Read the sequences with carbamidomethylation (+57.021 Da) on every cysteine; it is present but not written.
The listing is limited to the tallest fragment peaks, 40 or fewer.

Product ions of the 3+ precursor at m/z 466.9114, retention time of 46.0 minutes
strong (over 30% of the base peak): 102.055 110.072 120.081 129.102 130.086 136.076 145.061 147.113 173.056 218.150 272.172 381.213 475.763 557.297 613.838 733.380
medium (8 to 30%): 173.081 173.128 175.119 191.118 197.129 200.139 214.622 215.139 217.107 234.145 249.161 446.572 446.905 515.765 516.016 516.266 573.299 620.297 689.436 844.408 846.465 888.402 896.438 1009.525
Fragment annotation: 147.113 y1, 218.150 y2, 381.213 y3, 475.763 y7²⁺, 557.297 y8²⁺, 613.838 y9²⁺, 173.056 b1, 129.102 y1-H2O, 130.086 y1-NH3, 200.139 y2-H2O, 888.402 b6-NH3, 145.061 a1, 620.297 internal YYRH, 102.055 imm E, 110.072 imm H, 136.076 imm Y
ID: (+43.01)-ELYYRHIYAK
Conf.: high
Precursor error: +2.3 ppm | Backbone bonds with an ion: 6 of 9 | From protein: Eukaryotic translation initiation factor 3 subunit L (EIF3L, Q9Y262) | Taxon: Homo sapiens | Residues whose order the peaks leave open: Y4-I7

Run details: The specimen is from Homo sapiens. The sample: strain: U2OS; treatment: hydroxyurea; time: 2 h; extract: His10-SUMO-2 conjugate purification (denaturing). Proteins were digested with trypsin. The data were collected using HCD fragmentation.